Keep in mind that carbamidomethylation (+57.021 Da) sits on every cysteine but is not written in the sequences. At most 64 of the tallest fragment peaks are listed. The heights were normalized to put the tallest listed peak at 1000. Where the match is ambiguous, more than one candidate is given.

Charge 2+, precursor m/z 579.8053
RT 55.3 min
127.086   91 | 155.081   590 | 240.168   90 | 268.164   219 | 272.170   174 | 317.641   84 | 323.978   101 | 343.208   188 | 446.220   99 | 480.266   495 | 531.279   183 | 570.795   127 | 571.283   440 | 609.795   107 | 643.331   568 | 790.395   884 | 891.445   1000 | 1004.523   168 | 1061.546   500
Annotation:
| m/z | ion |
|---|---|
| 272.170 | y_2 |
| 343.208 | y_3 |
| 480.266 | y_4 |
| 643.331 | y_5 |
| 790.395 | y_6 |
| 891.445 | y_7 |
| 446.220 | y_7++ |
| 1004.523 | y_8 |
| 1061.546 | y_9 |
| 531.279 | y_9++ |
| 155.081 | b_2 |
| 268.164 | b_3 |
| 127.086 | a_2 |
| 240.168 | a_3 |
| 570.795 | parent-H2O++ |
Sequence: PGLTFYHAPR [99%]
Explained intensity: 88%; Bonds covered: 8 of 9; Organism: Homo sapiens; Observed mass: 1157.596 Da; Residues whose order the peaks leave open: P9-R10

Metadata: Taxon: Homo sapiens. Fragmentation = HCD.